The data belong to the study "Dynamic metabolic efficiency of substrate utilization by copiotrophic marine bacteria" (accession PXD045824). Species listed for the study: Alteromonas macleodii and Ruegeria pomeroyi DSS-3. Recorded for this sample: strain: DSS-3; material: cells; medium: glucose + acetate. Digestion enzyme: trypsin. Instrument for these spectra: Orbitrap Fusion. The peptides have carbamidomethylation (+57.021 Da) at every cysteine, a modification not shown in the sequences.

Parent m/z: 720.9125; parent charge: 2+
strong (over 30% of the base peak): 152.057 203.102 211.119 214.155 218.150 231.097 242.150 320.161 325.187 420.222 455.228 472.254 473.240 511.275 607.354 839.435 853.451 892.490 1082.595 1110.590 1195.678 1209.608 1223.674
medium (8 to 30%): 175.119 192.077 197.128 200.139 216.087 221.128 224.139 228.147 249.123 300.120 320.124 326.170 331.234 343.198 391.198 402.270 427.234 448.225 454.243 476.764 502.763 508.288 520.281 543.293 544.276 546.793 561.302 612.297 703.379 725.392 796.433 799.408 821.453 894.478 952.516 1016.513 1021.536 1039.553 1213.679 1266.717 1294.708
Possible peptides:
1. ARPETGINLSAIAK (very strong, 99%)
Modified residues: none
Theoretical neutral mass: 1439.8096 Da
Intensity explained: 48%
Bonds covered: 9 of 13
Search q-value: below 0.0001
Protein match: FAD:protein FMN transferase (apbE, Q5LLK1)
Position in protein: 182-195
Organism: Ruegeria pomeroyi
Observed mass: 1439.810 Da
Annotation:
m/z 200.139: y2-H2O
m/z 211.119: b2-NH3
m/z 218.150: y2
m/z 228.147: b2
m/z 331.234: y3
m/z 343.198: int(SAIA)
m/z 402.270: y4
m/z 420.222: b8++
m/z 454.243: b4
m/z 476.764: b9++
m/z 511.275: b10-H2O++
m/z 520.281: b10++
m/z 546.793: b11-H2O++
m/z 612.297: int(PETGIN)
m/z 725.392: b7
m/z 839.435: b8
m/z 952.516: b9
m/z 1021.536: b10-H2O
m/z 1039.553: b10
m/z 1082.595: a11
m/z 1110.590: b11
m/z 1195.678: y12-H2O
m/z 1213.679: y12
m/z 1223.674: b12
m/z 1266.717: a13
m/z 1294.708: b13
Probably mixed in: TESTEAVDVGLYR/2 at m/z 720.35, with y1 175.119, b2 231.097, y4 508.288, y5 607.354, y7 821.453, y8 892.490, y11 1209.608